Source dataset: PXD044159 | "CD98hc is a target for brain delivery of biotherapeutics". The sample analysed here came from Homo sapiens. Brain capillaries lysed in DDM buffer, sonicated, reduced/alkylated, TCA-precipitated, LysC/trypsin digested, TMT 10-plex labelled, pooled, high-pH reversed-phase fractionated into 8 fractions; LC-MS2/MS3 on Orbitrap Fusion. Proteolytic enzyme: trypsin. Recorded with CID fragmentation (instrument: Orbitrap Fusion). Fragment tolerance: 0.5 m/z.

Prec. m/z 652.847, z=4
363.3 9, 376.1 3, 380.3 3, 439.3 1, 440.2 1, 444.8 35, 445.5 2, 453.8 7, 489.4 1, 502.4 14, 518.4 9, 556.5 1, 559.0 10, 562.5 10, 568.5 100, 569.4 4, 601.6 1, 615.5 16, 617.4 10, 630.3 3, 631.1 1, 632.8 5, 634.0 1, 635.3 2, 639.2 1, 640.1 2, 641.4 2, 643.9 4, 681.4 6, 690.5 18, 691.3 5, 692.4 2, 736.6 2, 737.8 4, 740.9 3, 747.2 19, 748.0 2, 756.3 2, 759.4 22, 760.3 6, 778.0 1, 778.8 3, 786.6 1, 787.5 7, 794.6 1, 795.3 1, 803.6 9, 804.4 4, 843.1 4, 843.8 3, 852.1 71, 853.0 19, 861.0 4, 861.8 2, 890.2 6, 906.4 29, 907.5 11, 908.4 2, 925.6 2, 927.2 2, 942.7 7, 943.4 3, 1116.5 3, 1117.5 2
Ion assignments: y(1) +K[+229.1629] = 376.1 | y(4)++ +PN[+0.9840]H = 363.3 | y(5)++ +Y = 444.8 | y(6)++ +F = 518.4 | y(8)++ +QT = 632.8 | y(9)++ +D = 690.5 | y(10)++ +I = 747.2 | y(11)++ +L = 803.6 | y(12)++ +P = 852.1 | y(12)+++ = 568.5 | y(13)+++ +F = 617.4 | b(4) = 630.3 | b(5) +E = 759.4 | b(6) +F = 906.4 | b(7)++ +P = 502.4 | b(8) +L = 1116.5 | b(8)++ = 559.0 | b(9)++ +I = 615.5 | b(12)++ +DQT = 787.5 | b(13)++ +F = 861.0 | b(14)++ +Y = 942.7 | y(12)-H2O+++ = 562.5 | b(4) isotope = 631.1 | b(5) isotope = 760.3 | b(6) isotope = 907.5 | b(8) isotope = 1117.5
Candidate sequences:
  [+229.1629]-LGTEEFPLIDQTFYPN[+0.9840]HK[+229.1629] (strong)
Molecular formula: C116[13C]8H184N24[15N]2O35 | Explained intensity: 79% | Cleavages seen: 11 of 17 | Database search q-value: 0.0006 | Protein: Synapsin-1 (SYN1, P17600) | Species: Homo sapiens | Precursor neutral mass: 2607.359 Da | Order not fixed by the main ion series: L1-E4, Q11-T12, P15-H17